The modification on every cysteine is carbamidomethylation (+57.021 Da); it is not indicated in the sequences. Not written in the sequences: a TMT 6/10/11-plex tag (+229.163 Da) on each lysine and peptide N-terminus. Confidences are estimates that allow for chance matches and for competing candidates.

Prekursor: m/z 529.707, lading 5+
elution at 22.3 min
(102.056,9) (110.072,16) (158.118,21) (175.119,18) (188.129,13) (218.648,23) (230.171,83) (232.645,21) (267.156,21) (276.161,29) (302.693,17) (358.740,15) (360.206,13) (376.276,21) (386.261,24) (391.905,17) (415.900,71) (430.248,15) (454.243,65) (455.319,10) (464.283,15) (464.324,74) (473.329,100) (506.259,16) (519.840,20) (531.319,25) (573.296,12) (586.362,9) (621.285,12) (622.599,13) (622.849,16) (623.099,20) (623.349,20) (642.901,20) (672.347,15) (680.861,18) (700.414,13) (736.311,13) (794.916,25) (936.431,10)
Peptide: KEEREDDIDEPKPK (prob. 0.99)
Intensity explained: 61%
Cleavages seen: 8 of 13
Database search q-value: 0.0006
Neutral mass: 2643.499 Da
Labelled peaks:
(102.056,9)[immonium E] (110.072,16)[none] (158.118,21)[none] (175.119,18)[none] (188.129,13)[none] (218.648,23)[none] (230.171,83)[tag ion] (232.645,21)[none] (267.156,21)[none] (276.161,29)[none] (302.693,17)[none] (358.740,15)[b_2++] (360.206,13)[none] (376.276,21)[y_1] (386.261,24)[none] (391.905,17)[none] (415.900,71)[b_6+++] (430.248,15)[none] (454.243,65)[b_7+++] (455.319,10)[y_2-H2O] (464.283,15)[none] (464.324,74)[y_4++] (473.329,100)[y_2] (506.259,16)[none] (519.840,20)[y_5-H2O++] (531.319,25)[none] (573.296,12)[b_10+++] (586.362,9)[y_6++] (621.285,12)[none] (622.599,13)[none] (622.849,16)[none] (623.099,20)[none] (623.349,20)[b_6++] (642.901,20)[y_7++] (672.347,15)[b_7-NH3++] (680.861,18)[b_7++] (700.414,13)[y_8++] (736.311,13)[none] (794.916,25)[b_9++] (936.431,10)[none]

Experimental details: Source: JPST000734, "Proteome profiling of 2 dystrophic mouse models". Source organism: Mus musculus. Digestion of the proteins employed trypsin. Instrument: Q Exactive (fragmentation by HCD).